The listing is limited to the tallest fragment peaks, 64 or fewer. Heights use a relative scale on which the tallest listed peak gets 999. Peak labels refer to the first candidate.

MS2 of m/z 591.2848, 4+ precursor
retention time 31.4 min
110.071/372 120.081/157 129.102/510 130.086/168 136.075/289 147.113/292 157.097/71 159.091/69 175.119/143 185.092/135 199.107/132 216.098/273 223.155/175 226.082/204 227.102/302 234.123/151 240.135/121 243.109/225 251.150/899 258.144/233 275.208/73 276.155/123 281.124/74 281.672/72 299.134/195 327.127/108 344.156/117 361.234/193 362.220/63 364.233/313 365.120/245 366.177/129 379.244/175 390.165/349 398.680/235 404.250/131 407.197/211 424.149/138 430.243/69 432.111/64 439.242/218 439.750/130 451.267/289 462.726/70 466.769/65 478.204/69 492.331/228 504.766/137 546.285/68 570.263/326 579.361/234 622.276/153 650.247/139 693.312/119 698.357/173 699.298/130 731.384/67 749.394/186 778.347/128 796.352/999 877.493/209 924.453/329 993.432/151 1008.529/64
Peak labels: 147.113 = y1 +K; 276.155 = y2 +E; 407.197 = y3 +M; 570.263 = y4 +Y; 699.298 = y5 +E; 796.352 = y6 +P; 398.680 = y6(2+); 379.244 = b3 +KLH; 492.331 = b4 +I; 579.361 = b5 +S; 877.493 = b8 +PSN; 439.242 = b8(2+); 1008.529 = b9 +M; 504.766 = b9(2+); 129.102 = y1-H2O; 130.086 = y1-NH3; 258.144 = y2-H2O; 390.165 = y3-NH3; 778.347 = y6-H2O; 993.432 = y8-H2O; 361.234 = b3-H2O; 362.220 = b3-NH3; 281.672 = b5-NH3(2+); 430.243 = b8-H2O(2+); 546.285 = b10-H2O(2+); 157.097 = int. SP-CO; 185.092 = int. SP; 199.107 = int. TP; 216.098 = int. TN; 223.155 = int. LH-CO; 227.102 = int. PE; 243.109 = int. NQ; 251.150 = int. LH; 281.124 = int. PSN-H2O; 299.134 = int. PSN; 344.156 = int. TNQ; 364.233 = int. LHI; 451.267 = int. LHIS; 650.247 = int. PEYME; 110.071 = imm H; 136.075 = imm Y
ID: KLHISPSNMTNQNTPEYMEK (very high, 99%)
Elemental formula: C100H160N28O34S2; Precursor mass error: +0.3 ppm; Bonds covered: 11 of 19; Protein match: Histone deacetylase 2 (HDAC2, Q92769); Location: 343-362; Stretches of unproven order: K1-H3, P6-N8, T10-T14

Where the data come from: Species sampled: Homo sapiens. Fragmentation by HCD.